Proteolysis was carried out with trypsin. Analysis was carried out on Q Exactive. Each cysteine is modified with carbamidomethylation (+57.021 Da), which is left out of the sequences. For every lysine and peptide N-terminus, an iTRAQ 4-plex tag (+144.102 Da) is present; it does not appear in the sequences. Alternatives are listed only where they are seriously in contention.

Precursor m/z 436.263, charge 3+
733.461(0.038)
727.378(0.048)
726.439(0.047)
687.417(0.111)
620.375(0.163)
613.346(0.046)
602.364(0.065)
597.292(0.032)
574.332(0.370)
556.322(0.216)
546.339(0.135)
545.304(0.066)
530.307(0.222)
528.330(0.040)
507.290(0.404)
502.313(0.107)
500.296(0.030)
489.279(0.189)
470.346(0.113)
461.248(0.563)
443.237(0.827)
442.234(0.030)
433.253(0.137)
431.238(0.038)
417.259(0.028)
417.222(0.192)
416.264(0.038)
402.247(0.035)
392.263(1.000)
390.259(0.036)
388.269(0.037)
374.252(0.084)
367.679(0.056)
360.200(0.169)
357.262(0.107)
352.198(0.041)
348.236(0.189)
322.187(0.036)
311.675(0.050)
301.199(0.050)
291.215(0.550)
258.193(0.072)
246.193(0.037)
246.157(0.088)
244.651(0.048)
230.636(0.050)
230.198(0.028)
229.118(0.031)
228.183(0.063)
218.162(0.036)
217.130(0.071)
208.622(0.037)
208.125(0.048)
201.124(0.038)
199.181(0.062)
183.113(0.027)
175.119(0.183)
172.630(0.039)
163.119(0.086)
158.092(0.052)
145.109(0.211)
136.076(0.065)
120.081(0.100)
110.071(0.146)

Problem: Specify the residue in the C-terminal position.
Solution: K, that is, lysine.

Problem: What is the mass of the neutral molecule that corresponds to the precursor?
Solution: 1305.767 Da, which is the difference m/z − 1.00728 multiplied by 3.

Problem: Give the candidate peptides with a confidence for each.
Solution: TNTLLLDTK, probability 90%

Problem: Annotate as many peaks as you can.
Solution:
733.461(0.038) y5
727.378(0.048) unknown
726.439(0.047) unknown
687.417(0.111) b5
620.375(0.163) y4
613.346(0.046) unknown
602.364(0.065) y4-H2O
597.292(0.032) unknown
574.332(0.370) b4
556.322(0.216) b4-H2O
546.339(0.135) a4
545.304(0.066) unknown
530.307(0.222) unknown
528.330(0.040) unknown
507.290(0.404) y3
502.313(0.107) unknown
500.296(0.030) unknown
489.279(0.189) y3-H2O
470.346(0.113) unknown
461.248(0.563) b3
443.237(0.827) b3-H2O
442.234(0.030) unknown
433.253(0.137) a3
431.238(0.038) unknown
417.259(0.028) unknown
417.222(0.192) unknown
416.264(0.038) unknown
402.247(0.035) unknown
392.263(1.000) y2
390.259(0.036) unknown
388.269(0.037) unknown
374.252(0.084) y2-H2O
367.679(0.056) unknown
360.200(0.169) b2
357.262(0.107) unknown
352.198(0.041) unknown
348.236(0.189) unknown
322.187(0.036) unknown
311.675(0.050) unknown
301.199(0.050) unknown
291.215(0.550) y1
258.193(0.072) unknown
246.193(0.037) unknown
246.157(0.088) b1
244.651(0.048) unknown
230.636(0.050) unknown
230.198(0.028) unknown
229.118(0.031) internal-LD
228.183(0.063) unknown
218.162(0.036) a1
217.130(0.071) unknown
208.622(0.037) unknown
208.125(0.048) unknown
201.124(0.038) internal-LD-CO
199.181(0.062) unknown
183.113(0.027) unknown
175.119(0.183) unknown
172.630(0.039) unknown
163.119(0.086) unknown
158.092(0.052) unknown
145.109(0.211) intact tag
136.076(0.065) unknown
120.081(0.100) unknown
110.071(0.146) unknown

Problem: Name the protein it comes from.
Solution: Tektin-2 (Tekt2, Q922G7), residues 381 to 389.

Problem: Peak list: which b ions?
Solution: b1, b2, b3, b4 and b5.